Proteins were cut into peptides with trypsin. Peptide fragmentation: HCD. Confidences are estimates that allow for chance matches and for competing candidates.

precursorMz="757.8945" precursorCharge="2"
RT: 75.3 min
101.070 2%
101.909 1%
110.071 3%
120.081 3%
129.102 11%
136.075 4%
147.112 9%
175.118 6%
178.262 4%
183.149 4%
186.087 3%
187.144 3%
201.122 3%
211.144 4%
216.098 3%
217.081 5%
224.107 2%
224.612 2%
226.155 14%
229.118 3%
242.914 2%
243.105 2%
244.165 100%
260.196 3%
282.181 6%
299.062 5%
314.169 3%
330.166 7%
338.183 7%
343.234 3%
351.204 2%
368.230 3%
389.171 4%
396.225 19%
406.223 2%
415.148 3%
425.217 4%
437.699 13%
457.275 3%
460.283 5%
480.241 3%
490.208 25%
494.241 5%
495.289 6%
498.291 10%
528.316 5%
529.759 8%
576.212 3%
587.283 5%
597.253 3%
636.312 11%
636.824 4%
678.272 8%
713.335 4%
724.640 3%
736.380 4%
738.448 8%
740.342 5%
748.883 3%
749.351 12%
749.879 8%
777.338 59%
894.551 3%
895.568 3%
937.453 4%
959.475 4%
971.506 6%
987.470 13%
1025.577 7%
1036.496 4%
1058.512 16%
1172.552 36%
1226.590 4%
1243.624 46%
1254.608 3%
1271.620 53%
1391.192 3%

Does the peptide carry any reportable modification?
No, nothing to report.

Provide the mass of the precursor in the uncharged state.
Taking the proton mass 1.00728 off the m/z and then multiplying by 2 gives 1513.774 Da.

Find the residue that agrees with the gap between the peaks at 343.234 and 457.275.
A residue mass of 114.043, that of asparagine (N), matches the observed gap of 114.041.

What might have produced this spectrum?
1) RSMDGMVPIANVPK [0.99]

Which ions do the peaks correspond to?
| m/z | ion |
|---|---|
| 129.102 | y1-H2O |
| 147.112 | y1 |
| 183.149 | PI-CO internal |
| 186.087 | AN internal |
| 211.144 | PI internal |
| 226.155 | y2-H2O |
| 244.165 | y2 |
| 282.181 | PIA internal |
| 343.234 | y3 |
| 389.171 | b7 2+ |
| 396.225 | PIAN internal |
| 437.699 | b8 2+ |
| 457.275 | y4 |
| 490.208 | b4 |
| 494.241 | b9 2+ |
| 495.289 | PIANV internal |
| 528.316 | y5 |
| 529.759 | b10 2+ |
| 636.312 | b12 2+ |
| 678.272 | b6 |
| 738.448 | y7 |
| 748.883 | precursor-H2O 2+ |
| 777.338 | b7 |
| 959.475 | a9 |
| 987.470 | b9 |
| 1025.577 | y10 |
| 1058.512 | b10 |
| 1172.552 | b11 |
| 1243.624 | a12 |
| 1254.608 | b12-NH3 |
| 1271.620 | b12 |

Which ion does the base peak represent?
The ion y2 gives the peak at m/z 244.165; it corresponds to the last 2 residues (PK), charge 1+.

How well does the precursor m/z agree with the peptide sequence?
Error in ppm: 0.0 (calculated m/z 757.8945).

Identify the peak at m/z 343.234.
Peak m/z 343.234 -> y3: the last 3 residues (VPK), charge 1+.